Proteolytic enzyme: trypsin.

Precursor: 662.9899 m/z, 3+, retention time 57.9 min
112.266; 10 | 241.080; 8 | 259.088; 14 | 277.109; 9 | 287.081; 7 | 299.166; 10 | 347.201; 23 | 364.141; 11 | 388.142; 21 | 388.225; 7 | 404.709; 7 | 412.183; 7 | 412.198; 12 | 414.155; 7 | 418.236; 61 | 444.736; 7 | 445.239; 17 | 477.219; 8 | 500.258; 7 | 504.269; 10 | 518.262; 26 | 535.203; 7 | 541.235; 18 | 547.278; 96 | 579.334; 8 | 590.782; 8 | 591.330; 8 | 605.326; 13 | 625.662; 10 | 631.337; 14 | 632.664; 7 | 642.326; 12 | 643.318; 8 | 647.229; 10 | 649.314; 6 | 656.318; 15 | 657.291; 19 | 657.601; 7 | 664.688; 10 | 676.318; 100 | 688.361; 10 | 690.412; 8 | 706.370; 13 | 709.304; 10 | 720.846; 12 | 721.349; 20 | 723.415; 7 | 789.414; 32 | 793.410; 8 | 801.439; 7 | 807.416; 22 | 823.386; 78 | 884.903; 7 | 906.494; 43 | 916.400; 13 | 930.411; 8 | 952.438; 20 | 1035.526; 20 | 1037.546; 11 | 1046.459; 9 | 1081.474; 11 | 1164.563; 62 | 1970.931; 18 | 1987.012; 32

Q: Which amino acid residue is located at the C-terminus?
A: Arginine, symbol R.

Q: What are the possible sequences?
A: SEFKLTTVEEFEEATAR (confidence 0.99)

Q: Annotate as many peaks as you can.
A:
m/z 241.080: int(EE-H2O)
m/z 259.088: int(EE)
m/z 347.201: y3
m/z 364.141: b3
m/z 412.198: y7²⁺
m/z 418.236: y4
m/z 444.736: b8-H2O²⁺
m/z 445.239: b8-NH3²⁺
m/z 518.262: b9²⁺
m/z 541.235: y9²⁺
m/z 547.278: y5
m/z 590.782: y10²⁺
m/z 605.326: b5
m/z 656.318: b11²⁺
m/z 676.318: y6
m/z 688.361: b6-H2O
m/z 706.370: b6
m/z 720.846: b12²⁺
m/z 721.349: b12²⁺ isotope
m/z 789.414: b7-H2O
m/z 807.416: b7
m/z 823.386: y7
m/z 906.494: b8
m/z 952.438: y8
m/z 1035.526: b9
m/z 1081.474: y9
m/z 1164.563: b10

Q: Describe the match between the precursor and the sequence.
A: The expected m/z is 662.9933, making the error -5.2 ppm.